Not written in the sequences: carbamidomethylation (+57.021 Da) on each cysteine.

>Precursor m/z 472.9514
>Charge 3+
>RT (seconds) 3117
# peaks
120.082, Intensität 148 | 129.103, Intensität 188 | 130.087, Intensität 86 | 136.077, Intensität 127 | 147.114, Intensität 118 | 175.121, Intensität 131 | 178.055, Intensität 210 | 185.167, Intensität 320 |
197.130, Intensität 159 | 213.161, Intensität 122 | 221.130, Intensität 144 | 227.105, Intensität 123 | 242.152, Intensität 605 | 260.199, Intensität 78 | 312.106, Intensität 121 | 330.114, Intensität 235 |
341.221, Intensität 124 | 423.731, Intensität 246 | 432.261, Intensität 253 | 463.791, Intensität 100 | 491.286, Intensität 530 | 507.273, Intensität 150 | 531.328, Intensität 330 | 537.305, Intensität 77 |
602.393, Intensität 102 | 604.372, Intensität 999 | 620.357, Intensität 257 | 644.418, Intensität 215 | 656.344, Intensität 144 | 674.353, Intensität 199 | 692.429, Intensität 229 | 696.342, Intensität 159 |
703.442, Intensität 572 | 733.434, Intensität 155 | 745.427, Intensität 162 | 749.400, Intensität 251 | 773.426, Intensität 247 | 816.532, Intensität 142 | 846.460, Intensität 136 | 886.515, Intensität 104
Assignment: RLQ(+0.98)TSSVLVSGLR - 40%
Neutral mass: 1415.832 Da
Assignments: y1 at 175.12; y4 at 432.26; y5 at 531.33; y6 at 644.42; b6 at 674.35; b7 at 773.43; b8 at 886.52; b6-H2O at 656.34; a7 at 745.43

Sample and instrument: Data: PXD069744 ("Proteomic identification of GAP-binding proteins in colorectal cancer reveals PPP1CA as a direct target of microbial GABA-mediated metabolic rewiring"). Species of origin: Homo sapiens. The sample: strain: RKO; material: cell lysate; health: colorectal cancer; treatment: vehicle (DMSO). The peptides result from digestion with trypsin. Mass spectrometer Orbitrap Fusion Lumos, fragmentation HCD.